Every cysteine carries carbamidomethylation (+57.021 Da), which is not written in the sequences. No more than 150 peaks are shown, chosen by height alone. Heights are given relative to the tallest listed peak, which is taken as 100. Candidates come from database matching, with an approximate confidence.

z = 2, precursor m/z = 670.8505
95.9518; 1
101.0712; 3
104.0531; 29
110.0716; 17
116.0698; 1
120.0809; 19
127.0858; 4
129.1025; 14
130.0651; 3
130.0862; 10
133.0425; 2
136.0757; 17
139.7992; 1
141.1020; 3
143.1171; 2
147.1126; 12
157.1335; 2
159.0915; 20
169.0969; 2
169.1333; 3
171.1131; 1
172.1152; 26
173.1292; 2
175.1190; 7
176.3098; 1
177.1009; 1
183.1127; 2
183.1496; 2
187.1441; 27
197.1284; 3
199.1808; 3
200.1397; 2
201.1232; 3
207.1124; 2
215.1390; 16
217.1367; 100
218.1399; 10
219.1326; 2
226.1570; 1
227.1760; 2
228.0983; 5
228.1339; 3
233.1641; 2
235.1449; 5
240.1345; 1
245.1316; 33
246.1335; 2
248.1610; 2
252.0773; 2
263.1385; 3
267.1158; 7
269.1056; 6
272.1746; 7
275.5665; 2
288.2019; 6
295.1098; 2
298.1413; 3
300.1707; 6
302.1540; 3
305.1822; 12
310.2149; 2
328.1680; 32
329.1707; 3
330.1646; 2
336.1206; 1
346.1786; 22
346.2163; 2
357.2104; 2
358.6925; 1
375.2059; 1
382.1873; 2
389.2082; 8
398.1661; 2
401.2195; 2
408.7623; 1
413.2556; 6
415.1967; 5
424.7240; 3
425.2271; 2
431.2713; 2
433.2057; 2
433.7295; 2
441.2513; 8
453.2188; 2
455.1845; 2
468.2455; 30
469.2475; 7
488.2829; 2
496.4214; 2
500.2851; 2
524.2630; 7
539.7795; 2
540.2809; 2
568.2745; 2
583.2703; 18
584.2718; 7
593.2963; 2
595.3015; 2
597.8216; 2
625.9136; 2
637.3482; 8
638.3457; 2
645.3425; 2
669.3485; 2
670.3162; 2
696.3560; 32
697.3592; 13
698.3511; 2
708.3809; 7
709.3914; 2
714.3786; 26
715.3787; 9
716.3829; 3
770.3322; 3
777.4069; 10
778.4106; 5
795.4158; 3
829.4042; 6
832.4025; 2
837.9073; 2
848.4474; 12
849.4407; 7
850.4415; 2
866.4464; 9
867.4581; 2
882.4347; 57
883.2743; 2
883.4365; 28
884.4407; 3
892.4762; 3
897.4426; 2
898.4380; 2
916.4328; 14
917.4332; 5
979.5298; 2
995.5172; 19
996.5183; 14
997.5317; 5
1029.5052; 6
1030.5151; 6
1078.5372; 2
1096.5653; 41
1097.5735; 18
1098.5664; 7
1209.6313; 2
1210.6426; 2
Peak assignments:
y(1)	147.1126
y(2)	248.1610
y(3)	305.1822
y(4)	468.2455
y(5)	583.2703
y(6)	696.3560
y(7)	882.4347
y(8)	995.5172
y(9)	1096.5653
b(2)	245.1316
b(3)	346.1786
b(5)	645.3425
y(1)-H2O	129.1025
y(1)-NH3	130.0862
y(7)-NH3 2+	433.2057
y(9)-H2O 2+	539.7795
b(3)-H2O	328.1680
b(4)-H2O	441.2513
a(2)	217.1367
int LT-CO	187.1441
int LT-H2O	197.1284
int LT	215.1390
int LW-CO	272.1746
int LW	300.1707
int DYG	336.1206
int TLW	401.2195
int LWL	413.2556
int WLD	415.1967
imm(M)	104.0531
imm(Y)	136.0757
imm(W)	159.0915
a(2) 13C	218.1399
b(2) 13C	246.1335
b(3)-H2O 13C	329.1707
y(4) 13C	469.2475
y(9)-H2O 2+ 13C	540.2809
y(5) 13C	584.2718
y(6) 13C	697.3592
y(7) 13C	883.4365
y(7) 13C2	884.4407
y(8) 13C	996.5183
y(9) 13C	1097.5735
Best match: MLTLWLDYGTK (0.99)
Calculated mass: 1339.6846 Da | Intensity explained: 63% | Species: Homo sapiens | Precursor neutral mass: 1339.686 Da

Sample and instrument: The analysed material came from Homo sapiens. Protease used: trypsin. Peptides were fragmented with HCD.